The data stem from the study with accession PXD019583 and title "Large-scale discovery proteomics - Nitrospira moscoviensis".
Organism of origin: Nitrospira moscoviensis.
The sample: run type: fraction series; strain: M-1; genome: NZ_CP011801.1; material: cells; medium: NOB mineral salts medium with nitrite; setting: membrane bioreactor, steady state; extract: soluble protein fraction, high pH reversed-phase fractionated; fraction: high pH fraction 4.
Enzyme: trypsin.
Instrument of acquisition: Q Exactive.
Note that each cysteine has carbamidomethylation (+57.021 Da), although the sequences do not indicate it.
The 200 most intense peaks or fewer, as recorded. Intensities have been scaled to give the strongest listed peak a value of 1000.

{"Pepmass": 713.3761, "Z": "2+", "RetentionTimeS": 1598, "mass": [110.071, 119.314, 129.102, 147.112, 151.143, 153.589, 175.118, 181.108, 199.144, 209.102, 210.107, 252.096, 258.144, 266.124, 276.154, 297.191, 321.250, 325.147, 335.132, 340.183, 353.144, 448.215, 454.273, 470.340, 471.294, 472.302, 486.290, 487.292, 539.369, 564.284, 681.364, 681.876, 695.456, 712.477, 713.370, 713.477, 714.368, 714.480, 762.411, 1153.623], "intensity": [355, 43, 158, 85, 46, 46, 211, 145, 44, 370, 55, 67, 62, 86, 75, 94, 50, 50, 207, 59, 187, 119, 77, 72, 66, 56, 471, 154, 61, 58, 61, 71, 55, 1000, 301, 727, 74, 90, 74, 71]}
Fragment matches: 147.11 (y1 +K) | 209.10 (b2 +HA) | 266.12 (b3 +G) | 564.28 (b6 +AQV) | 129.10 (y1-H2O) | 181.11 (a2) | 713.37 (parent^2) | 110.07 (imm H) | 210.11 (b2 iso1)
Peptide: HAGAQVVVVDM[Oxidation]GVK (high, 90%)
Theoretical neutral mass: 1424.7446 Da
Precursor mass error: -4.9 ppm
Bond coverage: 4 of 13
Protein's organism: Nitrospira moscoviensis
Precursor neutral mass: 1424.738 Da
Order not fixed by the main ion series: H1-A2, A4-V6, V7-V13